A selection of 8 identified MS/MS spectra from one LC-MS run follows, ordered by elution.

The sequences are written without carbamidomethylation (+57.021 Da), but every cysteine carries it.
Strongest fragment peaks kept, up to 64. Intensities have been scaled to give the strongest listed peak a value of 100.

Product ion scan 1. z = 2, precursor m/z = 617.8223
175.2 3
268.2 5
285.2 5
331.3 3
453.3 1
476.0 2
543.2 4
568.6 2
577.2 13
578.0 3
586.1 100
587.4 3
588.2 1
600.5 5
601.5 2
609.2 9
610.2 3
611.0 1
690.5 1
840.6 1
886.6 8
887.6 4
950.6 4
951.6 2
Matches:
1. QRPVFM(+15.99)EGVR - 0.90
Formula: C53H87N17O15S
Error: +1.0 ppm
Intensity explained: 26%
Observed mass: 1233.630 Da
Interpreted peaks: [(609.2, "parent-H2O²⁺"), (886.6, "b7-H2O"), (268.2, "b2-NH3"), (285.2, "b2"), (600.5, "a5"), (950.6, "y8"), (887.6, "b7-H2O 13C"), (175.2, "y1"), (331.3, "y3"), (951.6, "y8 13C")]

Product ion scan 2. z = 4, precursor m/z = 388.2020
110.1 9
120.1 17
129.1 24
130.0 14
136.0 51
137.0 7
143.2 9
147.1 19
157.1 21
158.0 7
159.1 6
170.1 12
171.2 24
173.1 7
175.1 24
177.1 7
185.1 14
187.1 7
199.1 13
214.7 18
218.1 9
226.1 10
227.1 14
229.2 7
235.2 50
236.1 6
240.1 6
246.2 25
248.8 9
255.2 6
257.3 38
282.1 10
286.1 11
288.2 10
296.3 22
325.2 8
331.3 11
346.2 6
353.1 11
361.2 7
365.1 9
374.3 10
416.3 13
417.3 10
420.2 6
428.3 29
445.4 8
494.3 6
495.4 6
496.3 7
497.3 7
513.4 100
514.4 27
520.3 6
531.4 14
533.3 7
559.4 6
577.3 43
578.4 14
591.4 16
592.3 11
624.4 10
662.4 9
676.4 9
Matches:
1. LLVSTCGVGAM(+15.99)AAGAR - 0.90
Formula: C63H112N20O21S2
Error: +2.4 ppm
Intensity explained: 16%
Observed mass: 1548.779 Da
Interpreted peaks: [(246.2, "y2"), (175.1, "y1"), (157.1, "y1-H2O"), (227.1, "b2"), (199.1, "a2"), (286.1, "y3-NH3"), (624.4, "b13²⁺"), (374.3, "y4"), (662.4, "y14²⁺"), (445.4, "y5"), (496.3, "b5-H2O"), (229.2, "y2-NH3")]

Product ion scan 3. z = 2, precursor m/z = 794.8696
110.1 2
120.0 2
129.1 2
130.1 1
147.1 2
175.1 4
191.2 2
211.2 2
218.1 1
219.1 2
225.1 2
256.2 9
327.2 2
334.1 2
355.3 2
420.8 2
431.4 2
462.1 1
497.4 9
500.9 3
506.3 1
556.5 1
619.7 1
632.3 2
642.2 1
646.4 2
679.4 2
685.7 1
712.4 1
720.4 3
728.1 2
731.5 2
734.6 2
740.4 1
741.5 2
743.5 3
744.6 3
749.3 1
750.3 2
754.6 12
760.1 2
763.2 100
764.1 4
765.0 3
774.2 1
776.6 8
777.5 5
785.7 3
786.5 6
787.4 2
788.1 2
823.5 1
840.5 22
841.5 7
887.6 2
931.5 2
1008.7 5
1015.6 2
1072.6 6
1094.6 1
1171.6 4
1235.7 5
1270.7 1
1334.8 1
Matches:
1. AFDGDGSVPPPM(+15.99)SPAK - 0.99
Formula: C69H105N17O24S
Error: +0.5 ppm
Intensity explained: 14%
Observed mass: 1587.725 Da
Interpreted peaks: [(840.5, "y8"), (841.5, "y8 13C"), (1008.7, "y10-H2O"), (743.5, "y7"), (632.3, "b7-H2O"), (420.8, "y8²⁺"), (120.0, "imm. F")]

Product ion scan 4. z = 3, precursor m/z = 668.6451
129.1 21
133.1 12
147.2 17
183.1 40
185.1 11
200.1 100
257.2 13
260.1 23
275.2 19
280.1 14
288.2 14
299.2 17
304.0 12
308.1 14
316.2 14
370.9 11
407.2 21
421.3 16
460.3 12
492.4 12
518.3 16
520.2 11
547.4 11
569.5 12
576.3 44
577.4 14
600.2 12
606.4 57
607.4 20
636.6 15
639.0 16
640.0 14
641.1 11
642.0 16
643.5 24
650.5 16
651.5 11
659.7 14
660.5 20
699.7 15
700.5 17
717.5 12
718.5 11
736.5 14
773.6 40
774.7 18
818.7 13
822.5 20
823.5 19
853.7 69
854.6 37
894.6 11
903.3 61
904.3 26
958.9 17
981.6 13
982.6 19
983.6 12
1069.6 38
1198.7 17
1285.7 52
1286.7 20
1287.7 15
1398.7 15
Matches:
1. AQVCFLSESCSEPAYKK - 0.99
Formula: C86H134N22O29S2
Error: +0.3 ppm
Intensity explained: 53%
Observed mass: 2002.913 Da
Interpreted peaks: [(200.1, "b2"), (853.7, "y14²⁺"), (903.3, "y15²⁺"), (606.4, "y5"), (1285.7, "y11"), (183.1, "b2-NH3"), (773.6, "y13²⁺"), (1069.6, "y9"), (643.5, "y11²⁺"), (822.5, "y7"), (607.4, "y5 13C"), (1286.7, "y11 13C"), (275.2, "y2"), (982.6, "y8"), (147.2, "y1"), (1198.7, "y10"), (299.2, "b3"), (421.3, "y3-NH3"), (1398.7, "y12 or b12"), (983.6, "y8 13C"), (569.5, "y14³⁺"), (304.0, "y5²⁺ or b5²⁺"), (600.2, "y10²⁺"), (717.5, "y6-H2O")]

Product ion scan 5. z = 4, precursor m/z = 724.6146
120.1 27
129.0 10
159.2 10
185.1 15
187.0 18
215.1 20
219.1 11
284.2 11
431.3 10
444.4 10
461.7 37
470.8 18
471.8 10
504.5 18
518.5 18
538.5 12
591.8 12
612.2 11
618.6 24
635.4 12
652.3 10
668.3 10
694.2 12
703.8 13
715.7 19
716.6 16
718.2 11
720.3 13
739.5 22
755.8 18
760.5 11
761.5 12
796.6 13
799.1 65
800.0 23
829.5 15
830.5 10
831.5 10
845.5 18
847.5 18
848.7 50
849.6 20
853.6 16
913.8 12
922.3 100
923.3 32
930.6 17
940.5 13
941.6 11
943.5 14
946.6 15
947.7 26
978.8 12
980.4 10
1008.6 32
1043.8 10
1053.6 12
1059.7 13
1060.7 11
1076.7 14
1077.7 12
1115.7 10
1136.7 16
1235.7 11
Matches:
1. DHLSSQANSLFVSAANGHLVTQSQGQAK - 0.99
Formula: C122H195N39O43
Error: +0.8 ppm
Intensity explained: 43%
Observed mass: 2894.429 Da
Interpreted peaks: [(922.3, "y18²⁺"), (799.1, "y16²⁺"), (848.7, "y17²⁺"), (120.1, "imm. F"), (618.6, "y6"), (739.5, "b7"), (470.8, "b9²⁺"), (847.5, "y8"), (755.8, "y15²⁺"), (853.6, "b8"), (829.5, "y8-H2O"), (946.6, "y9"), (1059.7, "y10"), (940.5, "b9"), (694.2, "b13²⁺"), (1053.6, "b10"), (978.8, "y19²⁺"), (1060.7, "y10 13C"), (1235.7, "y12-H2O"), (830.5, "y8-H2O 13C"), (668.3, "b6")]

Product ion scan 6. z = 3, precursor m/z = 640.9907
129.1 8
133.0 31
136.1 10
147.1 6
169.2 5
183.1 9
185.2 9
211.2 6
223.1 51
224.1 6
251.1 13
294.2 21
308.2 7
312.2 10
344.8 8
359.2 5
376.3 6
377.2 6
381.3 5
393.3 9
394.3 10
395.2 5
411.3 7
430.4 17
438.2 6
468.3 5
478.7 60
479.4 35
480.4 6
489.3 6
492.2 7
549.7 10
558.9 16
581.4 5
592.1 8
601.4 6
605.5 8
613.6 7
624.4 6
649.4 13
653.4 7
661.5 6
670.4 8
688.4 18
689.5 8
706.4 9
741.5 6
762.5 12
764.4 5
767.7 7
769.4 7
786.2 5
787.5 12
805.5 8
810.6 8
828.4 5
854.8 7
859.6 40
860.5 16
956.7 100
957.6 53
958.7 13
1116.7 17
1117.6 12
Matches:
1. SYGSPLTVCPPLCIQTK - 0.99
Formula: C84H137N21O26S2
Error: +0.9 ppm
Intensity explained: 63%
Observed mass: 1919.950 Da
Interpreted peaks: [(956.7, "y8"), (478.7, "y8²⁺"), (957.6, "y8 13C"), (223.1, "a2"), (859.6, "y7"), (688.4, "b7-H2O"), (1116.7, "y9"), (430.4, "y7²⁺"), (860.5, "y7 13C"), (558.9, "y9²⁺"), (251.1, "b2"), (649.4, "y5"), (1117.6, "y9 13C"), (762.5, "y6"), (787.5, "b8-H2O"), (394.3, "b8-H2O²⁺"), (136.1, "imm. Y"), (706.4, "b7"), (129.1, "y1-H2O"), (805.5, "b8"), (605.5, "b6"), (689.5, "b7-H2O 13C"), (492.2, "b5"), (308.2, "b3"), (376.3, "y3"), (489.3, "y4"), (147.1, "y1")]

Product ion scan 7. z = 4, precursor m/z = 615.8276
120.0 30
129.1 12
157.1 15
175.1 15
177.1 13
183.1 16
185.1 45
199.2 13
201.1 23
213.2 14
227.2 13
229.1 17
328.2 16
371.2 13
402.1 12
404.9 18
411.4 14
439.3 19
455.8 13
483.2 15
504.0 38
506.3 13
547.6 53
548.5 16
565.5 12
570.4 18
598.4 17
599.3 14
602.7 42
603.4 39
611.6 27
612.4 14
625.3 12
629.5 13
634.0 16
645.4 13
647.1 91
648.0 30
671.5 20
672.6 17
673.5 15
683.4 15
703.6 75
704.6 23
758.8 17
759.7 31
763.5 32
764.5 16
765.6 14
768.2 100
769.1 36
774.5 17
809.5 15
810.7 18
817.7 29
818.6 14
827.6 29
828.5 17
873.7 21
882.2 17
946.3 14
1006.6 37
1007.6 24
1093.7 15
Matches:
1. LVDLEQEVELAQSPTHFIHVR - 0.99
Formula: C110H174N30O34
Error: +0.2 ppm
Intensity explained: 50%
Observed mass: 2459.281 Da
Interpreted peaks: [(768.2, "y13²⁺"), (647.1, "y11²⁺"), (703.6, "y12²⁺"), (547.6, "y9²⁺"), (185.1, "a2"), (504.0, "y8²⁺"), (1006.6, "y8"), (120.0, "imm. F"), (827.6, "b7"), (817.7, "y14²⁺"), (1007.6, "y8 13C"), (671.5, "y5"), (404.9, "y6²⁺"), (570.4, "b5"), (882.2, "y15²⁺"), (828.5, "b7 13C"), (328.2, "b3"), (157.1, "y1-H2O"), (809.5, "b7-H2O"), (1093.7, "y9"), (175.1, "y1"), (946.3, "y16²⁺"), (213.2, "b2"), (411.4, "y3")]

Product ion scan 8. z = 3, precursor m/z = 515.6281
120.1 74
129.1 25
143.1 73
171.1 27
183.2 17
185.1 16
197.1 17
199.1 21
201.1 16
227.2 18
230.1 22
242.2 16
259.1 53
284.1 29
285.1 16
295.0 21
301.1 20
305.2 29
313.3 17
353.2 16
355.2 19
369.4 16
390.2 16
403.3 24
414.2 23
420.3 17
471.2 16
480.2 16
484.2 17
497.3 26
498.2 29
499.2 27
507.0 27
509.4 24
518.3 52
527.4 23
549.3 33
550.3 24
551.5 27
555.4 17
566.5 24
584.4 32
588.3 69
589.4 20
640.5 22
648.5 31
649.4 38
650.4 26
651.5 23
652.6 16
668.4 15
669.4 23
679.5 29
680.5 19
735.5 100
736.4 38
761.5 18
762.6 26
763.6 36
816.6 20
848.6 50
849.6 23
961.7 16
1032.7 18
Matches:
1. GLLTQALLFAPDASK - 0.99
Formula: C71H117N17O21
Error: +1.0 ppm
Intensity explained: 39%
Observed mass: 1543.862 Da
Interpreted peaks: [(735.5, "y7"), (120.1, "imm. F"), (143.1, "a2"), (588.3, "y6"), (259.1, "y5²⁺"), (848.6, "y8"), (736.4, "y7 13C"), (584.4, "b6"), (305.2, "y3"), (171.1, "b2"), (129.1, "y1-H2O"), (403.3, "y4-NH3"), (849.6, "y8 13C"), (589.4, "y6 13C"), (1032.7, "y10"), (420.3, "y4"), (961.7, "y9")]

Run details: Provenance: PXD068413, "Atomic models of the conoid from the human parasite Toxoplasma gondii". The sample was sourced from Toxoplasma gondii. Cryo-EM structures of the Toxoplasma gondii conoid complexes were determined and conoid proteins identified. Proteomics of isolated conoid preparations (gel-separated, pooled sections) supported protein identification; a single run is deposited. Digestion was done with trypsin. Data acquired on Orbitrap Eclipse. MS2 resolution: low (0.5 m/z tolerance).